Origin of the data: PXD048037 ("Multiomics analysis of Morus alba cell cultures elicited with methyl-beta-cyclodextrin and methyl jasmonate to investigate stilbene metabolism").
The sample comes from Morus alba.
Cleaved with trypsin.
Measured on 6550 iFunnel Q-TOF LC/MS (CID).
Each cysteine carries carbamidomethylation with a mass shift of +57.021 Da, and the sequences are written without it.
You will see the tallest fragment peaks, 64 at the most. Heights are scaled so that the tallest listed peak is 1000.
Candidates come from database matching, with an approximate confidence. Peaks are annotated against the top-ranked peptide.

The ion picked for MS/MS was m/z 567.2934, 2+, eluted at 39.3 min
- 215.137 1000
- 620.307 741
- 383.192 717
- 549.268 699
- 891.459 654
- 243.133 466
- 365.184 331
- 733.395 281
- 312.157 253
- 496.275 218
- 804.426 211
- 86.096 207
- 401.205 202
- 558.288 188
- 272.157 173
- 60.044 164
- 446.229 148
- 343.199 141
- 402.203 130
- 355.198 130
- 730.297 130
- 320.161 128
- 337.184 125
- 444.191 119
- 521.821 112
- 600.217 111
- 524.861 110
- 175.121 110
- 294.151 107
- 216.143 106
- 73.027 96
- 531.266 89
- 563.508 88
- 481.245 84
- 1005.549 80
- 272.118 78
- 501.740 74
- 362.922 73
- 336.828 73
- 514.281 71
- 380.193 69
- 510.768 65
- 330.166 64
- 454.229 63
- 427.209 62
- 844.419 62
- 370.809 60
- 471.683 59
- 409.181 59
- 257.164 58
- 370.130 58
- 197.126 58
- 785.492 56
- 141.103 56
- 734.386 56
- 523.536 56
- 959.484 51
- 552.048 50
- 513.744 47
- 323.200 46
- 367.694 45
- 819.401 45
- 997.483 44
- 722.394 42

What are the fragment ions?
60.044,imm(S)
86.096,imm(L/I)
215.137,a2
216.143,a2 isotope
243.133,b2
272.157,int ISA
312.157,b3-18
330.166,b3
343.199,int SALA
365.184,y3
383.192,b4-18
401.205,b4
446.229,y9^2
496.275,b5-18
514.281,b5
531.266,y5-18
549.268,y5
558.288,prec-18^2
620.307,y6
733.395,y7
804.426,y8
891.459,y9

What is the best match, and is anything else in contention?
EISALAPSSMK - strong

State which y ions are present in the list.
y3, y5, y6, y7, y8 and y9.

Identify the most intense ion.
The identity of the m/z 215.137 peak is a2: the first 2 residues (EI), charge 1+, minus CO.

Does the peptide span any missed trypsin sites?
No site was missed.